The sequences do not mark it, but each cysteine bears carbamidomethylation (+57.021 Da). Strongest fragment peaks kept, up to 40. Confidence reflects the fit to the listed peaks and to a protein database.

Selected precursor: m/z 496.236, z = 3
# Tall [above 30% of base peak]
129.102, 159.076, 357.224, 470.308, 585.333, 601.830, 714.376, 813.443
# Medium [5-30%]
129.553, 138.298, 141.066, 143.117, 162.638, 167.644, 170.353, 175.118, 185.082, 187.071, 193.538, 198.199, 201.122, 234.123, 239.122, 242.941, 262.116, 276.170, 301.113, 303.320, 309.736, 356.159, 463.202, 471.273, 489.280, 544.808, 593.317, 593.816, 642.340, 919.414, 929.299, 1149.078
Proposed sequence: DANFKVEDIIS(ph)R
ID confidence: 99%
Molecular formula: C61H100N17O24P | Monoisotopic mass: 1485.6865 Da | Matched intensity: 67% | Measured neutral mass: 1485.686 Da | Order not shown by the fragments: D1-A2, F4-D8, I9-S11
Annotation: [(175.118, "y1 +R"), (187.071, "b2 +DA"), (301.113, "b3 +N"), (919.414, "b8"), (357.224, "y3-H3PO4"), (470.308, "y4-H3PO4"), (585.333, "y5-H3PO4"), (714.376, "y6-H3PO4"), (813.443, "y7-H3PO4"), (471.273, "y8-H3PO4^2"), (544.808, "y9-H3PO4^2"), (601.830, "y10-H3PO4^2"), (159.076, "a2"), (234.123, "internal-NF-CO"), (262.116, "internal-NF"), (276.170, "internal-FK"), (489.280, "internal-NFKV")]

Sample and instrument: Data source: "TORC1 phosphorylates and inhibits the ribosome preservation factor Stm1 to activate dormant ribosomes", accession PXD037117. Species in the dataset: Saccharomyces cerevisiae and Homo sapiens. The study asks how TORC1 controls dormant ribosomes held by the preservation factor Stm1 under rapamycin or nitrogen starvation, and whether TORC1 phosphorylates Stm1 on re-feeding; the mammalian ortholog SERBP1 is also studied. The spectra were recorded on Orbitrap Fusion Lumos.